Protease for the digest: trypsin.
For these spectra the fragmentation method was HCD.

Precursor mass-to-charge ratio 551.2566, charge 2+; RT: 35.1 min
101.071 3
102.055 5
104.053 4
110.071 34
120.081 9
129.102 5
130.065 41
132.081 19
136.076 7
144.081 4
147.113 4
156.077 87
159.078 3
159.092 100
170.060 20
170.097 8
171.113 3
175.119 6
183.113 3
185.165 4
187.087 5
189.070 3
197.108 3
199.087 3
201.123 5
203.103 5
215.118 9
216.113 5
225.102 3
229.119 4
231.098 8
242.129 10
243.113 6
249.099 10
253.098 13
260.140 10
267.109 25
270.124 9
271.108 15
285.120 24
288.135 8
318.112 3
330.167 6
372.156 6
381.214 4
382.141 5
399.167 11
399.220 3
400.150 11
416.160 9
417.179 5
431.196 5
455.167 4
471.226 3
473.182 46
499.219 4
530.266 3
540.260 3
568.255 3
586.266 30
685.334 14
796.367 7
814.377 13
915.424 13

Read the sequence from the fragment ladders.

Precursor neutral mass is 1100.499 Da (m/z 551.2566, charge state 2+).

The y-ion series, read from the C-terminus, with a start of 19.018 (water plus a proton):
y1 156.077: +137.059 = H
y2 285.120: +129.043 = E
y3 416.160: +131.040 = M
y4 473.182: +57.022 = G
y5 586.266: +113.084 = L/I
y6 685.334: +99.068 = V
y7 814.377: +129.043 = E
y8 915.424: +101.047 = T
Last y ion to MH+: 186.08 = W

b ions in order from the N-terminus, measured from a proton (1.007):
b2 288.135: +287.128 = tentatively M + R, or T + W, order unknown
b3 417.179: +129.044 = E

The peptide WTEVIGMEH is the match, with a theoretical mass of 1100.496 Da. Telling L from I takes more than these masses.

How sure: very high
Interpreted peaks:
* 102.055 = imm E
* 104.053 = imm M
* 110.071 = imm H
* 156.077 = y1
* 159.092 = imm W
* 171.113 = int(IG)
* 189.070 = int(GM)
* 201.123 = int(EV-CO)
* 203.103 = int(TE-CO)
* 229.119 = int(EV)
* 231.098 = int(TE)
* 260.140 = a2
* 267.109 = y2-H2O
* 270.124 = b2-H2O
* 285.120 = y2
* 288.135 = b2
* 318.112 = int(GME)
* 330.167 = int(TEV)
* 399.167 = b3-H2O
* 416.160 = y3
* 417.179 = b3
* 431.196 = int(IGME)
* 455.167 = y4-H2O
* 473.182 = y4
* 568.255 = y5-H2O
* 586.266 = y5
* 685.334 = y6
* 796.367 = y7-H2O
* 814.377 = y7
* 915.424 = y8